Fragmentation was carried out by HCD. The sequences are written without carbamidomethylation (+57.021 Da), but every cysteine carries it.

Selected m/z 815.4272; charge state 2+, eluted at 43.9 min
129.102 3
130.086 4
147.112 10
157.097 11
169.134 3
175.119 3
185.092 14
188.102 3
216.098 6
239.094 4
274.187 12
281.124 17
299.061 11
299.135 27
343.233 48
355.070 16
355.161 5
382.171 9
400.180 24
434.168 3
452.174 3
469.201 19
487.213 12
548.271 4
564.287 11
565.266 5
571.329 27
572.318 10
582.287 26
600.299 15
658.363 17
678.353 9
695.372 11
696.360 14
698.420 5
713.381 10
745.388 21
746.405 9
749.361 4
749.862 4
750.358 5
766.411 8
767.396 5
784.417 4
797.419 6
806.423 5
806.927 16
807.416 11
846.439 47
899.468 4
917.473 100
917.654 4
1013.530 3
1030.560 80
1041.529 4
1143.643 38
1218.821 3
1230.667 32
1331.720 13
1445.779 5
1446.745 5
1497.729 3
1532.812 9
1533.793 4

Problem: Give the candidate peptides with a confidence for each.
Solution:
1) PSNTSLLATSSPMPVK, 99%

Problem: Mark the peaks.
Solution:
147.112 → y1 +K
343.233 → y3 +PV
571.329 → y5 +PM
658.363 → y6 +S
745.388 → y7 +S
846.439 → y8 +T
917.473 → y9 +A
1030.560 → y10 +L
1143.643 → y11 +L
572.318 → y11++
1230.667 → y12 +S
1331.720 → y13 +T
1445.779 → y14 +N
1532.812 → y15 +S
185.092 → b2 +PS
299.135 → b3 +N
400.180 → b4 +T
487.213 → b5 +S
600.299 → b6 +L
713.381 → b7 +L
784.417 → b8 +A
129.102 → y1-H2O
130.086 → y1-NH3
899.468 → y9-H2O
1013.530 → y10-NH3
281.124 → b3-H2O
382.171 → b4-H2O
469.201 → b5-H2O
582.287 → b6-H2O
695.372 → b7-H2O
696.360 → b7-NH3
766.411 → b8-H2O
767.396 → b8-NH3
1041.529 → b11-H2O
157.097 → a2
806.423 → precursor-H2O++
188.102 → int NT-CO
216.098 → int NT

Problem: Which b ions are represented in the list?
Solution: b2, b3, b4, b5, b6, b7 and b8.

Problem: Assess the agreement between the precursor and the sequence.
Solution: Computed m/z 815.4295, giving -2.8 ppm error.

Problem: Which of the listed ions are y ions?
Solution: y1, y3, y5, y6, y7, y8, y9, y10, y11, y12, y13, y14 and y15.

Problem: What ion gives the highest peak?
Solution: At m/z 917.473 the ion is y9, which denotes the last 9 residues (ATSSPMPVK), charge 1+.